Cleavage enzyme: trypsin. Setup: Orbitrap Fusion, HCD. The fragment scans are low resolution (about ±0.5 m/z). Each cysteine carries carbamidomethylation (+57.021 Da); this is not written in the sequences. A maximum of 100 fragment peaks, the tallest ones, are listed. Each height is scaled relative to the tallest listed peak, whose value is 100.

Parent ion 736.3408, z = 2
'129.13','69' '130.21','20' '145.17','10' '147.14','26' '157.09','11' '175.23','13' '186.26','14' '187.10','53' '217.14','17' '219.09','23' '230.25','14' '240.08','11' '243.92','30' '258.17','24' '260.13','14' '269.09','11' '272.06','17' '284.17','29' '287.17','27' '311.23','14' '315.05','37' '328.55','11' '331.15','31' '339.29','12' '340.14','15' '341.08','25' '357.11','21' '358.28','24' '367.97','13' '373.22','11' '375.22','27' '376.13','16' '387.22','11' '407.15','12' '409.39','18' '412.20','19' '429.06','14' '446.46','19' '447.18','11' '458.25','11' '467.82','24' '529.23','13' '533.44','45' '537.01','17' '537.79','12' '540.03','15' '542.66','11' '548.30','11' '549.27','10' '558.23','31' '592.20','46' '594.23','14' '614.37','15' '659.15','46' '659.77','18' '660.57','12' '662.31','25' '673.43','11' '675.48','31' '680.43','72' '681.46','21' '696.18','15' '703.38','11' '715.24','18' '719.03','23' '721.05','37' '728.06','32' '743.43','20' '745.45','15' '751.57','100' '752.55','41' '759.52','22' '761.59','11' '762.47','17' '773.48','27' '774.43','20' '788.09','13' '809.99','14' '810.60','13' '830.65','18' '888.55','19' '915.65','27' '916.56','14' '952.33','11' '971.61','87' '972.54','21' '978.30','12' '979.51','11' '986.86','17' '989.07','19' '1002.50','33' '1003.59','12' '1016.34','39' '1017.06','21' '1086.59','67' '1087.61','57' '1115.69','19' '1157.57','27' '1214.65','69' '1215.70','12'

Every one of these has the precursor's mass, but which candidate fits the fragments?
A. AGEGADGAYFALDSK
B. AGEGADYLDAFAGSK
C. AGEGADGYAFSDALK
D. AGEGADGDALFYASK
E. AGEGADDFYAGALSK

AGEGADGYAFSDALK, option C. Ion matches (b and y): 11 for A, 8 for B, 17 for C, 12 for D and 9 for E.

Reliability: almost certain, 99%
Fragment annotation:
- 129.13: b2
- 147.14: y1
- 230.25: a3
- 240.08: b3-H2O
- 258.17: b3
- 260.13: y2
- 287.17: a4
- 315.05: b4
- 331.15: y3
- 358.28: a5
- 446.46: y4
- 533.44: y5
- 558.23: b7
- 680.43: y6
- 681.46: y6 M+1
- 703.38: b8-H2O
- 751.57: y7
- 752.55: y7 M+1
- 971.61: y9
- 972.54: y9 M+1
- 1086.59: y10
- 1087.61: y10 M+1
- 1157.57: y11
- 1214.65: y12
- 1215.70: y12 M+1